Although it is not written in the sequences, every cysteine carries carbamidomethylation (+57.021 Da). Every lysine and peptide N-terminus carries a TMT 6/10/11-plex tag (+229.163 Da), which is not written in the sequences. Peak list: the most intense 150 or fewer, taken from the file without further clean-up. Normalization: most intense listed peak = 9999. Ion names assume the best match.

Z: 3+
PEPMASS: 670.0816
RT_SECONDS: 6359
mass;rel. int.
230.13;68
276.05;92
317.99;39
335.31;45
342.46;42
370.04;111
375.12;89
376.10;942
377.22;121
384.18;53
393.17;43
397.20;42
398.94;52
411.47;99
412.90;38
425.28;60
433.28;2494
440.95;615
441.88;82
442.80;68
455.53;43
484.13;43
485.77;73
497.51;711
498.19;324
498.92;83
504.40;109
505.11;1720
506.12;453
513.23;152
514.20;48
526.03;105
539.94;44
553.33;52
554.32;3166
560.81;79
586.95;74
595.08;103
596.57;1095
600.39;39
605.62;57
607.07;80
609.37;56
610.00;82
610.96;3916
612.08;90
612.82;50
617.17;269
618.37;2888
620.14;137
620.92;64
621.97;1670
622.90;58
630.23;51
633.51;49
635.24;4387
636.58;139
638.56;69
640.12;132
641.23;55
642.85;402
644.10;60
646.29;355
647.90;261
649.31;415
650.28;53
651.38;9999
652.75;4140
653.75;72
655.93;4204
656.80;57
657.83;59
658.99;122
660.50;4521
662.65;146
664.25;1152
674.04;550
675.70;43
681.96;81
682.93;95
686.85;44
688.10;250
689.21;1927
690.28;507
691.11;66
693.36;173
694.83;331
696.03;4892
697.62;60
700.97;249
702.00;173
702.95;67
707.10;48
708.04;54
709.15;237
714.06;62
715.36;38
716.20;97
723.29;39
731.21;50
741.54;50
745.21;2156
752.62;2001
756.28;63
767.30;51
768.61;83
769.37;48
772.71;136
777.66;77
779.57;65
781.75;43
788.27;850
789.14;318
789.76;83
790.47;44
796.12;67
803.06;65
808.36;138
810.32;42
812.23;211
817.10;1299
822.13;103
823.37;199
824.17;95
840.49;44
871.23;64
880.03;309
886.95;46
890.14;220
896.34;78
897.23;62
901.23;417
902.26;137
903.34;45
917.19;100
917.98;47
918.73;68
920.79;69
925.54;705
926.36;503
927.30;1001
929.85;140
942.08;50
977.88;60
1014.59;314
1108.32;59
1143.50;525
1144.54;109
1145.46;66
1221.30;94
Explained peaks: 376.10 [y(1)] | 505.11 [y(2)] | 618.37 [y(3)] | 689.21 [y(4)] | 788.27 [y(5)] | 901.23 [y(6)] | 1014.59 [y(7)] | 1143.50 [y(8)] | 433.28 [b(3)++] | 497.51 [b(4)++] | 554.32 [b(5)++] | 610.96 [b(6)++] | 660.50 [b(7)++] | 696.03 [b(8)++] | 752.62 [b(9)++] | 817.10 [b(10)++] | 651.38 [b(7)-H2O++] | 664.25 [precursor-H2O+++] | 377.22 [y(1) isotope] | 506.12 [y(2) isotope] | 690.28 [y(4) isotope] | 789.14 [y(5) isotope] | 902.26 [y(6) isotope] | 1144.54 [y(8) isotope]
Proposed peptide: YKDEILVALEK
Conf.: 99%
Modifications: only the fixed ones; Molecular formula: C85[13C]12H161N16[15N]3O25; Error: +0.3 ppm; Matched intensity: 58%; Cleavages seen: 8 of 10; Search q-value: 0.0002; From protein: Plexin-A1 (Plxna1, P70206); Protein positions: 1860-1870; Protein's organism: Mus musculus; Residues whose order the peaks leave open: Y1-D3

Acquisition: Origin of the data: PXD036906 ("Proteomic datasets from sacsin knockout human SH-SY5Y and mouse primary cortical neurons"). Material from Mus musculus was analysed. Digestion protease: trypsin. Acquired with CID fragmentation. Fragment masses are of low resolution, good to about 0.5 m/z.